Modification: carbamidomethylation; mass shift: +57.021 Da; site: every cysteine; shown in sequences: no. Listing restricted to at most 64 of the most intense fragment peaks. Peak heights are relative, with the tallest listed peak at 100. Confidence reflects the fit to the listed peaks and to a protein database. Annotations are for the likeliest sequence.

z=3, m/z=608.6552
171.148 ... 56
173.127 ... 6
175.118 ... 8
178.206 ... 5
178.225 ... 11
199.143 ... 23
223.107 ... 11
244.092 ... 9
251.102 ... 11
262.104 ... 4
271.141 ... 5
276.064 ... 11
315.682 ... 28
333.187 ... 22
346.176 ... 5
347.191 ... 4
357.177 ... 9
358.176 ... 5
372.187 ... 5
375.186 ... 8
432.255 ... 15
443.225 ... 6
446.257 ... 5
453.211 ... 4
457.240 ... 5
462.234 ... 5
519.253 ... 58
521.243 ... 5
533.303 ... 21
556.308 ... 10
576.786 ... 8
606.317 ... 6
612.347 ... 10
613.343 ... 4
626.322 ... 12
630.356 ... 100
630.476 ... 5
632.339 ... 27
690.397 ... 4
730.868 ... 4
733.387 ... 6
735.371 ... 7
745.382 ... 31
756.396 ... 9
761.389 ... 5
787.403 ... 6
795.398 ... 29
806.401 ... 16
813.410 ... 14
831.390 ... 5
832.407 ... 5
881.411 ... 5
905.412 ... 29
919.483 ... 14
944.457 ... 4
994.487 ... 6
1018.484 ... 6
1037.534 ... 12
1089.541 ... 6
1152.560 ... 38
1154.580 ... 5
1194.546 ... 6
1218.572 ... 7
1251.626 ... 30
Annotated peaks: y1 = 175.118 | y3 = 333.187 | y4 = 462.234 | y5 = 519.253 | y6 = 632.339 | y7 = 795.398 | y8 = 1037.534 | y9 = 1152.560 | y9^2 = 576.786 | y10 = 1251.626 | y10^2 = 626.322 | y14^2 = 813.410 | b2 = 199.143 | y4-NH3^2 = 223.107 | y13-NH3^2 = 761.389 | a2 = 171.148 | internal SSS-H2O = 244.092 | internal SSS = 262.104 | internal SSSI = 375.186 | internal VDK(+114.04) = 457.240
Sequence: VVSSSIVDK(+114.04)YIGESAR [99%]
Mods: a diglycine remnant of ubiquitin on K9 | Chemical formula: C78H130N22O28 | Bond coverage: 10 of 15

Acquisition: The sample material stems from Homo sapiens. Sample conditions: strain: HEK293T; material: cells; genotype: mysterin wild type overexpression; extract: K-ε-GG ubiquitin remnant peptide enrichment. Proteins were proteolysed with trypsin. Peptides were fragmented with HCD and the spectra were recorded on Orbitrap Fusion Lumos.